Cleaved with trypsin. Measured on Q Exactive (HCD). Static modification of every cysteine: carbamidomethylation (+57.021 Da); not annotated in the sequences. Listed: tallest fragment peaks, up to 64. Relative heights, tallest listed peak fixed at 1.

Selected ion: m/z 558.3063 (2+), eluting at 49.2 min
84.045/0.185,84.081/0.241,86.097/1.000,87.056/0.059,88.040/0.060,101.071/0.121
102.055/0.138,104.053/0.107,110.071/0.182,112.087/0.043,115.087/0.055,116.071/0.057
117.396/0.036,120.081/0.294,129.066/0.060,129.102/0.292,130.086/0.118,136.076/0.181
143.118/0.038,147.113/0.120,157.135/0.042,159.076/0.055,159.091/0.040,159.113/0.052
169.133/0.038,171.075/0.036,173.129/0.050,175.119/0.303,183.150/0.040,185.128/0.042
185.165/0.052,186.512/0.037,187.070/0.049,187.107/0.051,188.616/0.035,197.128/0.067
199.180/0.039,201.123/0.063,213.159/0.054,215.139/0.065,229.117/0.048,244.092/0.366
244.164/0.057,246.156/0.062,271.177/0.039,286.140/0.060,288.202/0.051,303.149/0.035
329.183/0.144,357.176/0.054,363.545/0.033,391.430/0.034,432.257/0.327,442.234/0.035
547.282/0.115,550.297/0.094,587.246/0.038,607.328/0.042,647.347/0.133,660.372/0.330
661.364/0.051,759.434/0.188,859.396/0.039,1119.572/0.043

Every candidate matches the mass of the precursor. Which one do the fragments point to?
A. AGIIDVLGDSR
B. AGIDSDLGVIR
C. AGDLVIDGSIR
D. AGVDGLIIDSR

Answer: C

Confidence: 0.99
Fragment assignments: 86.10 imm. L/I | 88.04 imm. D | 101.07 a2 | 112.09 imm. R-NH3 | 129.07 b2 | 173.13 int(SI-CO) | 175.12 y1 | 185.17 int(LV-CO) | 201.12 int(SI) | 213.16 int(LV) | 229.12 int(DL) | 244.09 b3 | 271.18 y2-NH3 | 286.14 int(GDL) | 288.20 y2 | 329.18 a4 | 357.18 b4 | 432.26 y4 | 547.28 y5 | 660.37 y6 | 759.43 y7